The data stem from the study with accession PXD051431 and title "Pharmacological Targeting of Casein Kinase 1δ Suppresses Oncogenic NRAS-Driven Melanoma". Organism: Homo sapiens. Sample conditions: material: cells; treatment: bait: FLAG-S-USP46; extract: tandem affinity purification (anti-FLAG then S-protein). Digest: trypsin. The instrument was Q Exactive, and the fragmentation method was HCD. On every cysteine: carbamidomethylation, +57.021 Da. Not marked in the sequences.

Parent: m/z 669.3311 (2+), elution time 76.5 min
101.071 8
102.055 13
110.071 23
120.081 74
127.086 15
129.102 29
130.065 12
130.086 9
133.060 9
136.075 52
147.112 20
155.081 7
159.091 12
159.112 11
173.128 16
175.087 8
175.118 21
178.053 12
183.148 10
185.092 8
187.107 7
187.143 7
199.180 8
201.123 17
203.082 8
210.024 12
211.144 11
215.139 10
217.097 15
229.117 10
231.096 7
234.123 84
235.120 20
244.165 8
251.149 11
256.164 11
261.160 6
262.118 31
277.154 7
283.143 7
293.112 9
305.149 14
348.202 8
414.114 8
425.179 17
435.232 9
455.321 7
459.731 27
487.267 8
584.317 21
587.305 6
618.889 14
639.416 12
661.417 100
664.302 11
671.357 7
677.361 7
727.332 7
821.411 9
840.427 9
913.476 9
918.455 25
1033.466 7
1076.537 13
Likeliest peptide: NFYELSPHIFA
ID confidence: moderate
Observed mass: 1336.648 Da
Labelled peaks:
101.071 8 ?
102.055 13 imm. E
110.071 23 imm. H
120.081 74 imm. F
127.086 15 ?
129.102 29 ?
130.065 12 ?
130.086 9 ?
133.060 9 ?
136.075 52 imm. Y
147.112 20 ?
155.081 7 ?
159.091 12 ?
159.112 11 ?
173.128 16 ?
175.087 8 ?
175.118 21 ?
178.053 12 ?
183.148 10 ?
185.092 8 ?
187.107 7 ?
187.143 7 ?
199.180 8 ?
201.123 17 ?
203.082 8 ?
210.024 12 ?
211.144 11 ?
215.139 10 ?
217.097 15 ?
229.117 10 ?
231.096 7 ?
234.123 84 a2
235.120 20 ?
244.165 8 ?
251.149 11 ?
256.164 11 ?
261.160 6 ?
262.118 31 b2
277.154 7 ?
283.143 7 ?
293.112 9 ?
305.149 14 ?
348.202 8 PHI internal
414.114 8 ?
425.179 17 b3
435.232 9 LSPH internal
455.321 7 ?
459.731 27 ?
487.267 8 y4
584.317 21 y5
587.305 6 ?
618.889 14 ?
639.416 12 ?
661.417 100 ?
664.302 11 ?
671.357 7 y6
677.361 7 ?
727.332 7 ?
821.411 9 ?
840.427 9 ?
913.476 9 y8
918.455 25 ?
1033.466 7 ?
1076.537 13 y9